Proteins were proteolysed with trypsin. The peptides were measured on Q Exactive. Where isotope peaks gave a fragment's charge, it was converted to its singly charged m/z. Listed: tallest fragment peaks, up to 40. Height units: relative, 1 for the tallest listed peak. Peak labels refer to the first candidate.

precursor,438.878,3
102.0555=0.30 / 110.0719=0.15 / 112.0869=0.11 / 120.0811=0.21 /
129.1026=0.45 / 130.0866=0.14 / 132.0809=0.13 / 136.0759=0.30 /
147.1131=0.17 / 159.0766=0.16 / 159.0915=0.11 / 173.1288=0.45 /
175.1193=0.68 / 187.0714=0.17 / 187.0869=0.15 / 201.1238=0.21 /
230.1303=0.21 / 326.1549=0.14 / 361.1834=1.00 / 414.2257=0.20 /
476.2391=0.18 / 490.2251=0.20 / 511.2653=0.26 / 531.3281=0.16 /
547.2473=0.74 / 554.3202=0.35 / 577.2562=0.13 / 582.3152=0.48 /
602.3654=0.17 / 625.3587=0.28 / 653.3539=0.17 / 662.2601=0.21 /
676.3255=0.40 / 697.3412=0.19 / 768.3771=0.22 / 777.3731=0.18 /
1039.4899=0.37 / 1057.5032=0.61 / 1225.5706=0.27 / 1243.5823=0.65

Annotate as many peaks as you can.
102.0555: immonium E | 112.0869: immonium R-NH3 | 159.0766: internal-AD-CO | 159.0915: immonium W | 175.1193: y1 | 187.0714: internal-AD | 230.1303: a2 | 361.1834: y3 | 414.2257: b3 | 490.2251: y4 | 547.2473: y5 | 554.3202: a5 | 582.3152: b5 | 625.3587: a6 | 653.3539: b6 | 768.3771: b7 | 1039.4899: y10-H2O | 1057.5032: y10 | 1225.5706: y11-H2O | 1243.5823: y11

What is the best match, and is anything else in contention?
AWRPAADGEGER - almost certain, 99%

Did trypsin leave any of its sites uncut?
No site was missed.

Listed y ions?
y1, y3, y4, y5, y10 and y11.